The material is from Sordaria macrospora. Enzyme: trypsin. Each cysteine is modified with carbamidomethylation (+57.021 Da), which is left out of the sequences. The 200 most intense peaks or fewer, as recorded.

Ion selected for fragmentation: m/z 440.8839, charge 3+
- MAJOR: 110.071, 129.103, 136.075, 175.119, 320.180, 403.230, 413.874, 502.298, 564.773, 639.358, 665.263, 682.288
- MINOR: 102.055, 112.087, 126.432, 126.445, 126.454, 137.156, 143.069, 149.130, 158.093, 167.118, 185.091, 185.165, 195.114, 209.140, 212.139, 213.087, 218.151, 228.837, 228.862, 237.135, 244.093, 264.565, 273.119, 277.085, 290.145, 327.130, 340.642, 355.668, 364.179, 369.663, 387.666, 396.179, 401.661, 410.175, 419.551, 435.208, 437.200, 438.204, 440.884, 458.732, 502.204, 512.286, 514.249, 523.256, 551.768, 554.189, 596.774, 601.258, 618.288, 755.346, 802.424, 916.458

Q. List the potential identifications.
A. KM(ox)ENYHVLDR
Estimated probability: 99%
Not ruled out: n/a

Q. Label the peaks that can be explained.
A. 102.055 imm. E, 110.071 imm. H, 112.087 imm. R-NH3, 136.075 imm. Y, 158.093 y(1)-NH3+, 175.119 y(1)+, 209.140 int HV-CO, 212.139 b(2)-CH4SO+, 237.135 int HV, 244.093 int EN, 273.119 y(2)-NH3+, 277.085 int M(ox)E, 290.145 y(2)+, 320.180 y(5)++, 401.661 b(6)-NH3++, 403.230 y(3)+, 410.175 b(6)++, 419.551 prec-CH4SO+++, 435.208 prec-NH3+++, 440.884 prec+++, 458.732 y(7)++, 502.204 b(4)-NH3+, 502.298 y(4)+, 514.249 y(8)-H2O++, 523.256 y(8)++, 554.189 int M(ox)ENY, 564.773 y(9)-CH4SO++, 596.774 y(9)++, 618.288 b(5)-CH4SO+, 639.358 y(5)+, 665.263 b(5)-NH3+, 682.288 b(5)+, 755.346 b(6)-CH4SO+, 802.424 y(6)+, 916.458 y(7)+

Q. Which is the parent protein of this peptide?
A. FmHP protein (SMACR_07840, A0A8S8ZLP4), residues 94 to 103.